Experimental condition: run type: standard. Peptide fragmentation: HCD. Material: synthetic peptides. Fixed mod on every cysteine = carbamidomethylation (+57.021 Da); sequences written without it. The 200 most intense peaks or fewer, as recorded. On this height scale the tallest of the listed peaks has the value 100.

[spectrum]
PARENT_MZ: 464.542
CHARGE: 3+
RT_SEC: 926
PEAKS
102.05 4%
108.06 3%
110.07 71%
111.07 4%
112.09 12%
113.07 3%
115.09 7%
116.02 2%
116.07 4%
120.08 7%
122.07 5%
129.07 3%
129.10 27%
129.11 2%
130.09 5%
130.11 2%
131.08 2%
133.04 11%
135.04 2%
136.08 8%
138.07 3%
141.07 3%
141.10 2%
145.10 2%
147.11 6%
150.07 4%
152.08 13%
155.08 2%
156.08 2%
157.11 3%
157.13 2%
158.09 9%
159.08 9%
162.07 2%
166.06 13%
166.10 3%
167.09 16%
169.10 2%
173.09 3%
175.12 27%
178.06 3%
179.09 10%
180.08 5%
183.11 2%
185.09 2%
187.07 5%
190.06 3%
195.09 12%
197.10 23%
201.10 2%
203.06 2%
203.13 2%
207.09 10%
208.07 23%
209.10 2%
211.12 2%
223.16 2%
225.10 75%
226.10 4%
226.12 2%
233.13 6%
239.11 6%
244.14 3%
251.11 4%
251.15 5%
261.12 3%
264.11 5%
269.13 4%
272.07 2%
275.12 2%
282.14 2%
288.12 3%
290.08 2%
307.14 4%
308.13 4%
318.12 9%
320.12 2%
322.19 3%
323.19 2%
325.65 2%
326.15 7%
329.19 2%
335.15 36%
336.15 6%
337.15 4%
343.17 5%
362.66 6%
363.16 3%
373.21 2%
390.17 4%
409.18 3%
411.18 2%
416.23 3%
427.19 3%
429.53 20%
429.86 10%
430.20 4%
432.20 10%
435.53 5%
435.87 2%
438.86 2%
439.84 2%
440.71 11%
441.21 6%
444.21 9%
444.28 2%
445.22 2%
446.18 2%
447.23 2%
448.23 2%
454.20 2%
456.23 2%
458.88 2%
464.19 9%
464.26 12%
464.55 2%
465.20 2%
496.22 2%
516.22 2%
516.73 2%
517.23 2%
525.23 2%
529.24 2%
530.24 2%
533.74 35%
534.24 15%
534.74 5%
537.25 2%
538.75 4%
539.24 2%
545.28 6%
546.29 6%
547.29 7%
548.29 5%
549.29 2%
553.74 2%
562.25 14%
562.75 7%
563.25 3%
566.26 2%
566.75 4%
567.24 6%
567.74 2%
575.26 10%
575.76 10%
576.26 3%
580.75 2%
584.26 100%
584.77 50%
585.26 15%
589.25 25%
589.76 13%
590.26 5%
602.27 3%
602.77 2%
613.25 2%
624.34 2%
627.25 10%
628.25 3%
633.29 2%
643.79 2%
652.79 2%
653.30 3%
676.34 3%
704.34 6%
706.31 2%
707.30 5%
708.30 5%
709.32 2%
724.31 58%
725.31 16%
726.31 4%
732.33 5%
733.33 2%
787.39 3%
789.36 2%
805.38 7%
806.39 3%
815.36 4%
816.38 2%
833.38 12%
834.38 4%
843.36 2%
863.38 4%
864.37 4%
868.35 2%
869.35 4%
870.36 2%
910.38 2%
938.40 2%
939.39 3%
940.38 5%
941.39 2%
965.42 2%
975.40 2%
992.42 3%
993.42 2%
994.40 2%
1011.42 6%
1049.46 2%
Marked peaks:
mz,ion
175.12,y1 +R
335.15,y2 +C
627.25,y4 +YE
724.31,y5 +P
362.66,y5(2+)
440.71,y6(2+) +R
533.74,y8(2+) +GE
584.26,y9(2+) +T
652.79,y10(2+) +H
435.53,y10(3+)
225.10,b2 +SH
326.15,b3 +T
529.24,b9(2+)
157.11,y1-18
158.09,y1-17
318.12,y2-17
446.18,y3-18
863.38,y6-17
432.20,y6-17(2+)
992.42,y7-17
496.22,y7-18(2+)
525.23,y8-17(2+)
575.26,y9-18(2+)
643.79,y10-18(2+)
207.09,b2-18
308.13,b3-18
325.65,b6-18(2+)
197.10,a2
131.08,internal TG-28
141.07,internal TG-18
159.08,internal TG
187.07,internal GE
211.12,internal HT-28
233.13,internal PY-28
239.11,internal HT
261.12,internal PY
272.07,internal EC-18
288.12,internal TGE
290.08,internal EC
343.17,internal GER
390.17,internal PYE
102.05,imm(E)
110.07,imm(H)
112.09,imm(R-17)
129.11,imm(R)
133.04,imm(C(cam))
136.08,imm(Y)
111.07,imm(H) 13C
226.10,b2 13C
336.15,y2 13C
363.16,y5(2+) 13C
435.87,y10(3+) 13C
441.21,y6(2+) 13C
534.24,y8(2+) 13C
534.74,y8(2+) 13C2
575.76,y9-18(2+) 13C
576.26,y9-18(2+) 13C2
584.77,y9(2+) 13C
585.26,y9(2+) 13C2
628.25,y4 13C
725.31,y5 13C
726.31,y5 13C2
993.42,y7-17 13C
Interpretation: SHTGERPYECR 0.99
Molecular formula: C56H86N20O20S; Monoisotopic mass: 1390.6048 Da; Backbone bonds with an ion: 8 of 10